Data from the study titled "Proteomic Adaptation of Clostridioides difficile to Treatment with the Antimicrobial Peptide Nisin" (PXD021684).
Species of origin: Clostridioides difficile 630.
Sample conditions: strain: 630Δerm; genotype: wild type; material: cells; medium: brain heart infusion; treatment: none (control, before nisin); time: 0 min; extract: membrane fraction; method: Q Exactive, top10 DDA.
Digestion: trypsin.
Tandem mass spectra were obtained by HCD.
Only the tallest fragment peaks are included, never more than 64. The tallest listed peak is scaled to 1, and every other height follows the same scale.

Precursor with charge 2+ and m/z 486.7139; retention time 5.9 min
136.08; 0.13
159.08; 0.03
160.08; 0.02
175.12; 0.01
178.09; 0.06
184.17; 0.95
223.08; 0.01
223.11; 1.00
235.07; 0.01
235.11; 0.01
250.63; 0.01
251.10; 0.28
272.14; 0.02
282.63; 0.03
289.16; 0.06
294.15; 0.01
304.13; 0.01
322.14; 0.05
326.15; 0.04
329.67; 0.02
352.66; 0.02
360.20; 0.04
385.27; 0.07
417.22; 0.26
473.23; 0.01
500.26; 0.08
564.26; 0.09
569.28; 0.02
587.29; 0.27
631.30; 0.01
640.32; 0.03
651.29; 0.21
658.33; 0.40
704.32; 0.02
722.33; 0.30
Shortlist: {"SYASM(ox)GAGGR": "high"}
PTMs: oxidation on M5
Monoisotopic mass: 971.4131 Da
Precursor error: +0.2 ppm
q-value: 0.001
Source protein: Membrane protein (CD630_00300, Q18CB5)
Position in protein: 79-88
Species: Clostridioides difficile
Measured neutral mass: 971.413 Da
Residues the ladder does not order: S1-Y2
Annotation:
  136.08 Imm-Y
  159.08 internal AS
  175.12 y1
  223.11 a2
  235.07 internal SM(ox)
  235.11 internal YA
  250.63 y6-64^2
  251.10 b2
  272.14 y3-17
  282.63 y6^2
  289.16 y3
  294.15 a3
  304.13 b3-18
  322.14 b3
  326.15 y7^2
  352.66 y8-18^2
  360.20 y4
  417.22 y5
  500.26 y6-64
  564.26 y6
  587.29 y7-64
  651.29 y7
  658.33 y8-64
  704.32 y8-18
  722.33 y8